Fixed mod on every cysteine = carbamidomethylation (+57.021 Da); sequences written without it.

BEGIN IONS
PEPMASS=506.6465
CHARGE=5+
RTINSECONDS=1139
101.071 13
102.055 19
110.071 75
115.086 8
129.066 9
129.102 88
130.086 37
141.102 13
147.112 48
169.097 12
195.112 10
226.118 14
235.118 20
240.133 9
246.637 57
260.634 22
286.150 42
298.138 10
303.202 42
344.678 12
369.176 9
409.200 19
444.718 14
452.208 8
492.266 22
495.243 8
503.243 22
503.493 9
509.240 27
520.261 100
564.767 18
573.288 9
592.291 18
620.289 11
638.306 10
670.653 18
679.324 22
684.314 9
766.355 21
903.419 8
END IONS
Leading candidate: REPHPAEAEKQQPQHSSSSN[Deamidated]GVK 0.99
Modified residues: deamidation on N20
Formula: C104H165N35O39
Precursor mass error: -1.7 ppm
Matched intensity: 87%
Observed mass: 2528.196 Da
Fragment annotation: Imm-Q (101.071), Imm-E (102.055), Imm-H (110.071), y1-H2O (129.102), y1-NH3 (130.086), internal PA-CO (141.102), y1 (147.112), internal PA (169.097), internal QP (226.118), internal PH (235.118), b4++ (260.634), b2 (286.150), internal PAE (298.138), y3 (303.202), b6++ (344.678), internal PAEA (369.176), b7++ (409.200), b8++ (444.718), y9++ (452.208), a4 (492.266), precursor-NH3^5 (503.243), b9++ (509.240), b4 (520.261), y11++ (564.767), b10++ (573.288), y6 (592.291), y18+++ (638.306), y19+++ (670.653), y7 (679.324), y13-NH3++ (684.314), y8 (766.355), y9 (903.419)

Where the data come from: Source species: Homo sapiens. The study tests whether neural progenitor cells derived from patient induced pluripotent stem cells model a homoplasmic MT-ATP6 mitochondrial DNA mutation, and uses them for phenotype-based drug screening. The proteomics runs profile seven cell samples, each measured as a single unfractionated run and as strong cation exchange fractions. Sample details: method: strong cation exchange fractionation; extract: strong cation exchange peptide fraction; fraction: SCX fraction 5. For digestion, trypsin was used. The peptide ions were fragmented by HCD.